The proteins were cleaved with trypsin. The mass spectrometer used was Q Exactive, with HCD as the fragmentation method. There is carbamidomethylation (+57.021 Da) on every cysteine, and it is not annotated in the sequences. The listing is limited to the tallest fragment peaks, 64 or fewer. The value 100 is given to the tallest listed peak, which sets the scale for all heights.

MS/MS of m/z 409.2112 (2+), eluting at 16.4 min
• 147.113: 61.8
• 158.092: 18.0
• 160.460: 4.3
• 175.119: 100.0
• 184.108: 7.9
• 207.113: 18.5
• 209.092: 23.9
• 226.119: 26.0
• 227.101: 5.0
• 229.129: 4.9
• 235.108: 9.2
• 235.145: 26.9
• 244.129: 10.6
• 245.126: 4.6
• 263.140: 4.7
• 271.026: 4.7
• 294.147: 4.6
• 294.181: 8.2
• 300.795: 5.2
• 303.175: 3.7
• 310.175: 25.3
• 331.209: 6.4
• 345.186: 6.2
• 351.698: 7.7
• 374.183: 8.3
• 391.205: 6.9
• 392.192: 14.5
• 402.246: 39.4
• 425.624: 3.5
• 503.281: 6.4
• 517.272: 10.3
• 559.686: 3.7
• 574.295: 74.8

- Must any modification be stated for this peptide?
  None to report.

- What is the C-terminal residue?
  That is arginine (R).

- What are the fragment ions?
  175.119 -> y1 | 331.209 -> y3 | 402.246 -> y4 | 517.272 -> y5 | 574.295 -> y6 | 351.698 -> y7++ | 244.129 -> b2 | 158.092 -> y1-NH3 | 226.119 -> b2-H2O | 227.101 -> b2-NH3 | 235.108 -> b5-H2O++

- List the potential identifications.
  DKGDAGVR
Conf.: 99%